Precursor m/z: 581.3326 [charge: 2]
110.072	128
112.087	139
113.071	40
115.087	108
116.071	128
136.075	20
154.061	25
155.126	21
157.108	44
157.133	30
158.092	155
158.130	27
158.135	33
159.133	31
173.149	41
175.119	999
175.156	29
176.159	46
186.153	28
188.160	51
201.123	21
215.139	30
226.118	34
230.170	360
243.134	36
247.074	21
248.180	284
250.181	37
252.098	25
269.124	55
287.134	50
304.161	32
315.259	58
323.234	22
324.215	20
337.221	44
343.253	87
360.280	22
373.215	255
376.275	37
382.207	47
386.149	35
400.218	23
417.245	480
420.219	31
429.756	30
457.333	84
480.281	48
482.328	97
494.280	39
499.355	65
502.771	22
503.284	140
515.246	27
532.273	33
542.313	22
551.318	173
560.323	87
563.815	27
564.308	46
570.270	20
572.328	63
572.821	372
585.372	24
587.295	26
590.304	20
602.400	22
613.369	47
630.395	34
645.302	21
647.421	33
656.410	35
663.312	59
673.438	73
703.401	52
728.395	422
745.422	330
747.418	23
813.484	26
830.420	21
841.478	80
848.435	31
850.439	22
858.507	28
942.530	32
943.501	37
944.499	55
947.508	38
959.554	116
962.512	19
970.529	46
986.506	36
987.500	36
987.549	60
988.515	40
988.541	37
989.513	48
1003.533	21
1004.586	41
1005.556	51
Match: [TMT6plex]-LRMDLER - high, 99%
Chemical formula: C46[13C]4H89N14[15N]O14S
Matched intensity: 61%
Backbone bonds with an ion: 6 of 6
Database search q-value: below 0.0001
Precursor neutral mass: 1160.651 Da
Fragment assignments: 112.087 imm R-NH3; 157.108 y1-H2O; 158.092 y1-NH3; 175.119 y1; 215.139 int(LE-CO); 230.170 cleaved tag; 243.134 int(LE); 247.074 int(MD); 287.134 y2-NH3; 304.161 y2; 315.259 a1; 343.253 b1; 373.215 b4++; 400.218 y3-NH3; 417.245 y3; 429.756 b5++; 482.328 b2-NH3; 494.280 b6++; 499.355 b2; 515.246 y4-NH3; 532.273 y4; 572.328 prec-H2O++; 572.821 prec-NH3++; 602.400 a3; 613.369 b3-NH3; 630.395 b3; 645.302 y5-H2O; 663.312 y5; 728.395 b4-NH3; 745.422 b4; 841.478 b5-NH3; 858.507 b5; 959.554 a6; 970.529 b6-NH3; 987.549 b6

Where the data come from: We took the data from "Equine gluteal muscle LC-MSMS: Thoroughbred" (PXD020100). Taxon: Equus caballus. Recorded for this sample: strain: Thoroughbred; material: gluteus medius muscle; mixed groups: 5 RER-susceptible and 5 control horses in one TMT11 multiplex. The proteins were cleaved with trypsin. Spectra from Q Exactive HF.